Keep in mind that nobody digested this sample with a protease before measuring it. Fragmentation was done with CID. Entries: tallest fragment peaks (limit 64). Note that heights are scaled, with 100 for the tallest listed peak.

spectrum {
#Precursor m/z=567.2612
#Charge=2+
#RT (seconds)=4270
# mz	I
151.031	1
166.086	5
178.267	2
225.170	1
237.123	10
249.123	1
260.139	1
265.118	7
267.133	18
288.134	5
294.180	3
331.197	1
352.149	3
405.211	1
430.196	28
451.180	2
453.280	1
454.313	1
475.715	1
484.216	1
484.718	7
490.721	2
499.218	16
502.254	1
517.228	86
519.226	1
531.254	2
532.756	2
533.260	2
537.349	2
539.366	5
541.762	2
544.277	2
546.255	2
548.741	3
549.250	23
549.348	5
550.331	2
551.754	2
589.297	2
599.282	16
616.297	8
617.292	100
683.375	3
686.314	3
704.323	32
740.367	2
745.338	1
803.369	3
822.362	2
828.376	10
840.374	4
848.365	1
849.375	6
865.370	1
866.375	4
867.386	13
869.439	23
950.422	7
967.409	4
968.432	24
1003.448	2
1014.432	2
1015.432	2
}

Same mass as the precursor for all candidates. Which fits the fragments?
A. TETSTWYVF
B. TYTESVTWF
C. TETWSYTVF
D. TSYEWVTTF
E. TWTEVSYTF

Answer: E (TWTEVSYTF).

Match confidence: 99%
Peak annotations:
mz,ion
166.086,y1
249.123,y2-H2O
260.139,a2
267.133,y2
288.134,b2
352.149,int(SYT)
430.196,y3
499.218,y4-H2O
517.228,y4
589.297,a5
599.282,b5-H2O
616.297,y5
617.292,b5
686.314,b6-H2O
704.323,b6
745.338,y6
828.376,y7-H2O
849.375,b7-H2O
867.386,b7
950.422,b8-H2O
968.432,b8
Further peaks fit a co-eluting peptide: TYGEIFEKF, charge 2, m/z 567.28; its peaks: b2 265.118, y2 294.180, b4 451.180, y5 683.375, b7 840.374, y7 869.439